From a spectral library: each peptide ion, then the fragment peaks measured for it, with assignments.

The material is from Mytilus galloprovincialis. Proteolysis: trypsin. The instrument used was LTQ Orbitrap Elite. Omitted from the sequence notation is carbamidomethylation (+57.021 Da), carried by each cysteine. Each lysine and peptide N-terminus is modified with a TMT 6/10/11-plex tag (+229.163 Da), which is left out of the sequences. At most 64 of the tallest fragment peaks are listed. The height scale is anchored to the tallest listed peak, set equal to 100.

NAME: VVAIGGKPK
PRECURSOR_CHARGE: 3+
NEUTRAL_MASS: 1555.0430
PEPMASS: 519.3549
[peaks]
171.11:3.3
176.16:3.9
188.16:3.4
230.17:71.5 (tag ion)
248.18:5.4
251.25:99.1
253.24:75.9
253.25:6.9
255.25:6.5
255.26:70.8
257.26:66.7
257.27:6.1
259.27:46.2
261.27:100.0
301.24:17.0 (a1+)
329.24:22.3 (b1+)
367.09:3.7
376.28:9.6 (y1+)
415.75:3.4
428.31:11.7 (b2+)
473.33:41.3 (y2+)
489.36:3.9
499.34:24.8 (b3+)
550.77:3.4
605.12:3.4
612.43:9.8 (b4+)
614.41:3.2 (y8++)
649.39:6.2
669.45:3.8 (b5+)
700.47:3.5
727.50:3.4
743.50:6.8
755.50:3.9
775.27:3.2
787.51:8.3
790.51:6.7
807.29:3.2
822.64:3.3
887.60:3.1 (y4+)
898.61:4.5
899.60:8.0
901.59:4.0
925.60:4.9
926.60:11.8
928.61:8.7
944.63:19.5 (y5+)
970.61:5.4
974.63:5.6
1057.70:5.9 (y6+)
1069.68:5.5
1070.69:15.0
1128.74:9.3 (y7+)
1151.59:3.3
1171.76:3.9
1178.47:3.9
1200.86:3.5
1239.79:16.7
1241.79:8.9
1243.79:9.8
1245.81:15.3
1247.81:15.5
1342.52:3.9
1466.81:3.7
1534.82:5.2
//
Confidence in the match: secure

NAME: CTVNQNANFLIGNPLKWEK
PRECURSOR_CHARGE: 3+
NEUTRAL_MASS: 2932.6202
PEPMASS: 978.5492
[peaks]
110.07:38.5
114.97:16.0
120.08:30.2 (Imm-F)
125.97:15.5
155.69:15.5
172.58:15.8
199.60:17.4
230.17:45.7 (tag ion)
241.58:20.3
253.24:94.6
257.25:91.8
260.53:15.9
261.27:100.0
272.38:16.3
282.49:17.4
297.46:17.6
306.83:17.0
310.37:18.3
318.74:25.7
333.96:16.2
385.05:15.5
390.20:27.1 (b1+)
394.39:19.8
405.30:17.9
406.69:17.9
411.89:18.2
413.96:17.7
420.39:21.2
425.89:21.6
474.31:20.2
574.04:18.7
581.01:20.6
590.32:34.4 (b3+)
613.31:19.8
618.63:19.8
630.37:20.1
666.38:21.4
691.40:48.6 (y3+)
704.36:60.8 (b4+)
795.76:24.2
832.41:35.7 (b5+)
913.28:20.6
915.07:20.6
946.45:40.7 (b6+)
1017.49:40.0 (b7+)
1048.65:28.3 (y4+)
1078.55:61.1
1156.71:25.6
1182.82:27.4
1217.59:67.4
1218.61:28.2
1240.77:26.5 (y6-H2O+)
1253.14:25.8
1258.78:99.4 (y6+)
1278.59:55.5 (b9+)
1305.68:55.3
1318.64:33.1
1358.80:28.6
1369.41:25.4
1553.20:27.6
1710.66:43.2
1758.25:32.0
1904.13:34.0
1998.18:33.9
//
Confidence in the match: secure

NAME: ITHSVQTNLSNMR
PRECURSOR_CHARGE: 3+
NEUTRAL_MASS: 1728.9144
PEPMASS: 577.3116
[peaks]
101.07:10.1 (Imm-Q)
110.07:92.6 (Imm-H)
158.09:6.3 (y1-NH3+)
159.11:14.6
175.12:25.0 (y1+)
202.08:5.5 (int. SN)
216.10:8.2 (int. TN)
228.13:6.6 (int. VQ)
230.17:64.0 (tag ion)
248.18:7.5
253.24:82.6
255.14:10.7
255.25:6.0
255.26:69.7
257.25:64.1
259.26:6.1
261.27:92.3
272.17:7.1
277.19:8.7
289.13:9.1 (y2-NH3+)
289.21:5.6
291.18:12.2 (b3++)
306.16:5.8 (y2+)
315.26:13.6 (a1+)
317.20:7.1
320.70:7.4
343.25:32.3 (b1+)
376.28:11.2
400.28:11.4
403.18:6.0 (y3-NH3+)
416.31:7.4 (a2+)
420.20:9.4 (y3+)
426.29:18.0 (b2-H2O+)
444.30:100.0 (b2+)
507.23:32.1 (y4+)
553.36:11.4 (a3+)
574.37:6.3
581.36:39.5 (b3+)
598.37:20.4
620.32:32.8 (y5+)
630.30:5.8
640.40:10.8 (a4+)
650.38:30.0 (b4-H2O+)
668.39:45.7 (b4+)
697.44:6.9
717.33:10.7 (y6-NH3+)
734.36:35.6 (y6+)
739.46:6.3 (a5+)
749.45:5.9 (b5-H2O+)
767.46:6.0 (b5+)
835.41:72.2 (y7+)
837.49:16.2
924.52:5.8
945.46:14.1 (y8-H2O+)
946.44:38.0 (y8-NH3+)
963.47:71.6 (y8+)
995.56:7.1
996.56:32.2 (b7+)
998.57:15.1
1062.53:14.6 (y9+)
1132.54:6.4 (y10-NH3+)
1149.56:16.3 (y10+)
1153.69:26.3
1600.54:5.7
//
Confidence in the match: secure